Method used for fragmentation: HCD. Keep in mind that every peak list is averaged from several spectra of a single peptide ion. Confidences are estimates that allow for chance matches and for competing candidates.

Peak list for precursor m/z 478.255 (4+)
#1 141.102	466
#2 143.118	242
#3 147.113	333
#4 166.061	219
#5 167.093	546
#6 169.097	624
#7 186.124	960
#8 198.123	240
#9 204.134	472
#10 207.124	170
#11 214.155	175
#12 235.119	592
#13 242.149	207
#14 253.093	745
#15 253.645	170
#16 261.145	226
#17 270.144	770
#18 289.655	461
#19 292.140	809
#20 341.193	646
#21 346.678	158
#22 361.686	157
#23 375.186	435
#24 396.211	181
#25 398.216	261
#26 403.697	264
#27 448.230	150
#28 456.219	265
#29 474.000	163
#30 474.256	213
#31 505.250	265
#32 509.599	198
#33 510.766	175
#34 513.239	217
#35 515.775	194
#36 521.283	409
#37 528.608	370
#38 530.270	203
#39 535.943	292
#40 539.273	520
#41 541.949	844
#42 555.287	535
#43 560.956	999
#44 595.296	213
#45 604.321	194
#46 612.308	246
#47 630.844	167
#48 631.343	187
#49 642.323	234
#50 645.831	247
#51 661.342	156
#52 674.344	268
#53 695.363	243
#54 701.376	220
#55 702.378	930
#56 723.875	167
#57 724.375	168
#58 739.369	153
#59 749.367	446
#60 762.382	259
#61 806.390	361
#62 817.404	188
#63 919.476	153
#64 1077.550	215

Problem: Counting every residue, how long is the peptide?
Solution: Peptide length = 17 residues.

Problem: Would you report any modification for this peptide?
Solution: Yes: a diglycine remnant of ubiquitin on T9.

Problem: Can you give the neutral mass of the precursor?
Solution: 1908.991 Da, where the mass equals 4 times (m/z − 1.00728).

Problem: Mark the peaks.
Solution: {"y1 +K": 147.113, "y2 +G": 204.134, "y3 +H": 341.193, "y4 +D": 456.219, "y5 +V": 555.287, "y6++ +H": 346.678, "y7 +G": 749.367, "y7++": 375.186, "y9 +T[+114.0429]I": 1077.550, "y9++": 539.273, "y12++ +NVG": 674.344, "y13++ +V": 723.875, "y14+++ +H": 528.608, "y15+++ +P": 560.956, "y2-H2O": 186.124, "y9-H2O++": 530.270, "b9-H2O++": 515.775, "precursor-NH3++++": 474.000, "internal PHVN": 448.230, "internal PHVNVG": 604.321, "precursor-NH3++++ iso1": 474.256, "y13++ iso1": 724.375}

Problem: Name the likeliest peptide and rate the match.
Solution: TKPHVNVGT[+114.0429]IGHVDHGK (0.99)

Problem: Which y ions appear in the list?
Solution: y1, y2, y3, y4, y5, y6, y7, y9, y12, y13, y14 and y15.

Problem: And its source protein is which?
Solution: Elongation factor Tu 2 (tufB, P0CE48), residues 9 to 25; number of other genes with the same peptide: 1.

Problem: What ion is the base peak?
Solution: The ion observed at m/z 560.956 is y15+++. It represents the last 15 residues (PHVNVGTIGHVDHGK), charge 3+.

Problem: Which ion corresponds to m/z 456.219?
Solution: m/z 456.219, ion y4, the last 4 residues (DHGK), charge 1+.